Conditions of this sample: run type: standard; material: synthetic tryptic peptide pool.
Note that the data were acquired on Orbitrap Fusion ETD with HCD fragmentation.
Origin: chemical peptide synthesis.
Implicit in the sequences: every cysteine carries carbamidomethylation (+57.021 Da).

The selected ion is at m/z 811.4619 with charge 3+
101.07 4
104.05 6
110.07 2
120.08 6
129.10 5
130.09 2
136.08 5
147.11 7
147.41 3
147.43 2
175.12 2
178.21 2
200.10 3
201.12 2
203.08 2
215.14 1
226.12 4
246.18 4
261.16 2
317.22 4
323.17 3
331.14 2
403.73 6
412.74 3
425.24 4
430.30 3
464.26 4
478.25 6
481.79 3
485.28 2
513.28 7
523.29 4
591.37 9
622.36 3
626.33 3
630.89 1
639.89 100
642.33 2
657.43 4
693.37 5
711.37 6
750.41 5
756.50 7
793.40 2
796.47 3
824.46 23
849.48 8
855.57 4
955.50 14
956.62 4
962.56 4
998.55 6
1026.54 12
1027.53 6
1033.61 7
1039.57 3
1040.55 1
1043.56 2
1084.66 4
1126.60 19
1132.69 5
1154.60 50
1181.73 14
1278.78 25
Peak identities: 101.07 Imm-Q, 104.05 Imm-M, 129.10 y1-H2O, 130.09 y1-NH3, 147.11 y1, 200.10 internal AQ, 201.12 internal TV, 203.08 internal MA, 215.14 internal TL, 226.12 internal QP, 246.18 y2, 317.22 y3, 323.17 internal QPP, 331.14 internal MAQ, 403.73 b7-H2O²⁺, 412.74 b7²⁺, 430.30 y4, 478.25 b8²⁺, 485.28 a4, 513.28 b4, 523.29 internal PPQTV, 591.37 y11²⁺, 622.36 internal PPQTVV, 626.33 b11²⁺, 630.89 y12-H2O²⁺, 639.89 y12²⁺, 642.33 internal PTLMAQ, 657.43 y6, 693.37 b6-H2O, 711.37 b6, 756.50 y7, 796.47 a7, 824.46 b7, 855.57 y8, 955.50 b8, 956.62 y9, 998.55 a9, 1026.54 b9, 1027.53 b9 isotope, 1126.60 a10, 1154.60 b10, 1181.73 y11, 1278.78 y12
Assignment: DRQLPTLMAQPPQTVVQVLAVK, probability 0.99
Theoretical neutral mass: 2431.3621 Da; Explained intensity: 84%; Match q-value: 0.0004; Residues the ladder does not order: D1-L4, P5-T6, P12-Q13, Q17-V18